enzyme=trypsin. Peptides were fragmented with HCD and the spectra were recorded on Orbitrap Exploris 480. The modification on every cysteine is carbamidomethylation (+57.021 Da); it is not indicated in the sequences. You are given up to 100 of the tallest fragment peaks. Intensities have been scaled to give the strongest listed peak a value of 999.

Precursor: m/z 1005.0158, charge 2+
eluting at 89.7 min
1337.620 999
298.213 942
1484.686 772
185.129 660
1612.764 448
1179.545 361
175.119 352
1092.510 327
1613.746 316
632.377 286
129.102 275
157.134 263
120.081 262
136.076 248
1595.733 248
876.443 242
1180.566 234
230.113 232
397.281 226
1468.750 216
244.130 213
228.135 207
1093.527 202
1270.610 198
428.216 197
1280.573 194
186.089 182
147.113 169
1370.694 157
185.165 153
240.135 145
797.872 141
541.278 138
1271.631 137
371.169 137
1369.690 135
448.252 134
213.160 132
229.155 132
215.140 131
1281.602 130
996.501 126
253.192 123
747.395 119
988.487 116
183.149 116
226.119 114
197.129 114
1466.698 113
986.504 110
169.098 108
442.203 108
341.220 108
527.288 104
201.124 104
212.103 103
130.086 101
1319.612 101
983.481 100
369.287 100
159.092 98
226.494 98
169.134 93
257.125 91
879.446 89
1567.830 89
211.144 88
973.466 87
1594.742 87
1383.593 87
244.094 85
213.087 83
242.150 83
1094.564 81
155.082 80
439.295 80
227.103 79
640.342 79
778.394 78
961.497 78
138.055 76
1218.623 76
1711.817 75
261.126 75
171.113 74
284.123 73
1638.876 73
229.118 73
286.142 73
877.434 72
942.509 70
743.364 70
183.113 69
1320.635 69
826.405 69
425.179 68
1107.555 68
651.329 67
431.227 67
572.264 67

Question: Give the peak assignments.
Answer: 175.119 (y1 +R); 448.252 (y4 +SSV); 632.377 (y6 +AL); 747.395 (y7 +D); 876.443 (y8 +E); 1092.510 (y10 +SE); 1179.545 (y11 +S); 1337.620 (y13 +GT); 1484.686 (y14 +F); 1711.817 (y16 +VQ); 185.129 (b2 +AL); 298.213 (b3 +L); 397.281 (b4 +V); 431.227 (y4-NH3); 1319.612 (y13-H2O); 1594.742 (y15-H2O); 1595.733 (y15-NH3); 797.872 (y15-H2O++); 157.134 (a2); 369.287 (a4); 996.501 (precursor-NH3++); 183.113 (LS-H2O internal); 185.165 (LV-CO internal); 201.124 (LS internal); 213.160 (LV internal); 228.135 (VQ internal); 341.220 (LVQ internal); 120.081 (F immonium)

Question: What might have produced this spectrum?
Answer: ALLVQFGTSSEEDALSSVR, probability 99%